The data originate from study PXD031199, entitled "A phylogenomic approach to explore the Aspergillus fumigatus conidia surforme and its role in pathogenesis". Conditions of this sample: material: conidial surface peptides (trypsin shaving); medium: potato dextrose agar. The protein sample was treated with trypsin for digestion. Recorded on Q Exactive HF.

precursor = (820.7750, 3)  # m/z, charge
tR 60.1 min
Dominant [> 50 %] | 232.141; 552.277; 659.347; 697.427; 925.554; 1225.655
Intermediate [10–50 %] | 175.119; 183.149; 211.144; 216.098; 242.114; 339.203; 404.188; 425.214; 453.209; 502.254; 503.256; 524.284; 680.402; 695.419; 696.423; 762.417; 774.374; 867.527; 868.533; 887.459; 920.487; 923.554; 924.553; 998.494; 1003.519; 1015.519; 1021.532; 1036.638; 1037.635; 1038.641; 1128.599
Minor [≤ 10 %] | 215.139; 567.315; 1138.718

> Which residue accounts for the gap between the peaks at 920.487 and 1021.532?
gap=101.045; residue=threonine (T); residue mass=101.048

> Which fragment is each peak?
175.12 → y1
183.15 → internal-PL-28
211.14 → internal-PL
215.14 → internal-TL
232.14 → y2
339.20 → internal-PLQ
404.19 → y4
425.21 → a4
453.21 → b4
503.26 → y5
524.28 → a5
552.28 → b5
567.32 → internal-PLQLD
659.35 → y7
762.42 → b7
774.37 → y8
887.46 → y9
920.49 → b9
998.49 → y10-17
1003.52 → b10-18
1015.52 → y10
1021.53 → b10
1128.60 → y11
1225.66 → y12

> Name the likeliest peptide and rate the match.
SLDHVPLSATLTPLQLDGVVGDGR
ID confidence: confident, 99%
Not ruled out: none found

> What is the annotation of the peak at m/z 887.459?
m/z: 887.459 | Ion: y9 | Description: the last 9 residues (LDGVVGDGR), charge 1+